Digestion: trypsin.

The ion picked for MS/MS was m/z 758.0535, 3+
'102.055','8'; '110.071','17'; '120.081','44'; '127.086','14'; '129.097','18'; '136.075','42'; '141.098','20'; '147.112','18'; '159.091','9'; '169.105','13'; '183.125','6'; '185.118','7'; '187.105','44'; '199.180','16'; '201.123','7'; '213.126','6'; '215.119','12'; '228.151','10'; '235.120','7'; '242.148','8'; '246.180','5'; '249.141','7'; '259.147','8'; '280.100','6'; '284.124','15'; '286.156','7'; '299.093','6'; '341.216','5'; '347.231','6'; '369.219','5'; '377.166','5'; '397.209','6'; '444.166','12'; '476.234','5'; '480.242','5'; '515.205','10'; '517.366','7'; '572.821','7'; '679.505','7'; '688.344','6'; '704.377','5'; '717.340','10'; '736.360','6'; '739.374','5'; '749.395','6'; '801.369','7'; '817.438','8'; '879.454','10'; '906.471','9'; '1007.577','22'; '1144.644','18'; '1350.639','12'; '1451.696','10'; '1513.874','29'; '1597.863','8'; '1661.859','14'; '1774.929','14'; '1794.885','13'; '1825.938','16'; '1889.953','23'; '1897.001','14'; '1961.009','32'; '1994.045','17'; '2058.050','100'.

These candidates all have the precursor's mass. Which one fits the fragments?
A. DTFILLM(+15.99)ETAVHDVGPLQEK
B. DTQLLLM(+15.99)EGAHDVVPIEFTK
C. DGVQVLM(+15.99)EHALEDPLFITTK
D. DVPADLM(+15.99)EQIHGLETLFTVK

DVPADLM(+15.99)EQIHGLETLFTVK, listed as D.

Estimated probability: 90%
Other contenders: DVP(+15.99)ADLMEQIHGLETLFTVK, probability 5%
Peaks accounted for, assuming the first:
2058.050	y18
120.081	Imm-F
187.105	a2
1961.009	y17
1889.953	y16
1007.577	y9
1144.644	y10
147.112	y1
1994.045	y18-CH4SO
110.071	Imm-H
284.124	internal PAD
1661.859	y14
1897.001	y17-CH4SO
1774.929	y15
879.454	y15-NH3^2
242.148	internal QI
1597.863	y14-CH4SO
102.055	Imm-E
572.821	y10^2
201.123	internal TV
397.209	internal PADL
749.395	y13-NH3^2
347.231	y3
246.180	y2